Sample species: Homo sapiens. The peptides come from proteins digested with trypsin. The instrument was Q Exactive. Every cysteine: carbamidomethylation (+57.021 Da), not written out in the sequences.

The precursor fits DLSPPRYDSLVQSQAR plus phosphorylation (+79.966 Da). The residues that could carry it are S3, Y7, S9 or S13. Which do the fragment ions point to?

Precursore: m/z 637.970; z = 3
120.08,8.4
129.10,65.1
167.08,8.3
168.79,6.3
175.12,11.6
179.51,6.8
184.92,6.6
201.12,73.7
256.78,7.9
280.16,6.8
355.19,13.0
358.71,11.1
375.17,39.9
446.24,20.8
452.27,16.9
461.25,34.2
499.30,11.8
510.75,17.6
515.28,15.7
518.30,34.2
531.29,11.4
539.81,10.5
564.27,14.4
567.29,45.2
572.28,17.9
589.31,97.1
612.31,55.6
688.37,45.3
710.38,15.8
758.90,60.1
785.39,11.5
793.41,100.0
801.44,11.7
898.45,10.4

The ions y12++ at 710.38 and y13++ at 758.90 fit S3 and not Y7. Ion(s) y12++ at 710.38 and y13++ at 758.90: match for S3, no match for S9. S3, not S13, is consistent with y5 at 589.31, y6 at 688.37 and y13++ at 758.90. The site is S3, and the peptide is written DLS[+79.9663]PPRYDSLVQSQAR.

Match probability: 0.99
Fragment annotation:
| m/z | ion |
|---|---|
| 793.41 | y14-H3PO4++ |
| 589.31 | y5 |
| 201.12 | a2 |
| 758.90 | y13++ |
| 688.37 | y6 |
| 461.25 | y4 |
| 572.28 | y5-NH3 |
| 710.38 | y12++ |
| 801.44 | y7 |
| 175.12 | y1 |